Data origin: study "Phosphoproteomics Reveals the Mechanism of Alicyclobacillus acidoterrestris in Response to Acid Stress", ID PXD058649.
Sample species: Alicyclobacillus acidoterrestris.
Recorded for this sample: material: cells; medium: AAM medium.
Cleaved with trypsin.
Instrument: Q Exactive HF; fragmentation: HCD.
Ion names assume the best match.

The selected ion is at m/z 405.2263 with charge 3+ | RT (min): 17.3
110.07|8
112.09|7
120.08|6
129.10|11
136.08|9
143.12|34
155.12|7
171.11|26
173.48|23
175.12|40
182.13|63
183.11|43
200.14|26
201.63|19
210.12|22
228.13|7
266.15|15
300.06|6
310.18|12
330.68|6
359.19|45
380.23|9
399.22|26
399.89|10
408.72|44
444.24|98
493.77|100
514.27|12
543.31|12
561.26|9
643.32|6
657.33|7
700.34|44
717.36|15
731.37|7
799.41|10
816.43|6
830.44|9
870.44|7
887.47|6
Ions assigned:
112.09: imm(R-NH3)
143.12: int. VA-CO
171.11: int. VA
175.12: y1
200.14: a2
201.63: y3^2
210.12: b2-H2O
228.13: b2
266.15: y4^2
310.18: b3-NH3
330.68: y5^2
359.19: y6^2
380.23: b4-H2O
399.22: prec-H2O^3
408.72: y7^2
444.24: y8^2
493.77: y9^2
514.27: y4-NH3
543.31: y10^2
643.32: y5-NH3
700.34: y6-NH3
717.36: y6
799.41: y7-NH3
816.43: y7
870.44: y8-NH3
887.47: y8
What it could be:
1) QVVAVGEEARR (confidence 0.99)
Modifications: none | Bond coverage: 9 of 10 | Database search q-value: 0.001 | Protein: Cell shape-determining protein MreB (mreB, T0BYW8) | Stretches of unproven order: A9-R10